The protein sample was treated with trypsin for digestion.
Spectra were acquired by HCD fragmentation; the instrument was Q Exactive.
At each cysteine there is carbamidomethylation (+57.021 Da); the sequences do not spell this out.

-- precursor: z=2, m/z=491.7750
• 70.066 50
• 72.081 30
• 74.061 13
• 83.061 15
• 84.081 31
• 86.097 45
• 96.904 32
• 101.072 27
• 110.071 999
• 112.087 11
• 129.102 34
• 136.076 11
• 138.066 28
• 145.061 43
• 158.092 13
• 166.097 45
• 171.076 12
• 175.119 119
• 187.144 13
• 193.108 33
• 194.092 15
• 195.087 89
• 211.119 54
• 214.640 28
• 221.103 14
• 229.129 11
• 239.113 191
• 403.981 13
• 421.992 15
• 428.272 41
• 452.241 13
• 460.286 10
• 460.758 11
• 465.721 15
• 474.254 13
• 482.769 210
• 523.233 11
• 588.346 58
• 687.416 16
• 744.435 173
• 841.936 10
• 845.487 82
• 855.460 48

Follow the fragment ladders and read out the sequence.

The precursor appears at m/z 491.7750 with charge 2+; its neutral mass is 981.535 Da.

From the C-terminus, the y series, with water plus one proton (19.018) as its origin:
y1 175.119: +156.101 = R
y? 460.286: +285.167 = perhaps V + W (order unknown)
y? 588.346: +128.060 = Q
y? 687.416: +99.070 = V
y? 744.435: +57.019 = G
y? 845.487: +101.052 = T
Difference between MH+ and the last y ion: 137.06 = H

Putting the steps together: HTGVQ{285.167}R. This is not a full sequence.

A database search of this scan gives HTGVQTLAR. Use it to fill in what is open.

The gap of 285.167 is TLA, calculated 285.169.
The whole peptide comes to 981.536 Da, against 981.535 measured.

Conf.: firm
What each peak is: y1 at 175.119; y4 at 460.286; y5 at 588.346; y6 at 687.416; y7 at 744.435; y8 at 845.487; b2 at 239.113; y1-NH3 at 158.092; y2-NH3 at 229.129; b2-H2O at 221.103; a2 at 211.119; p-H2O++ at 482.769; imm. V at 72.081; imm. T at 74.061; imm. L/I at 86.097; imm. Q at 101.072; imm. H at 110.071; imm. R-NH3 at 112.087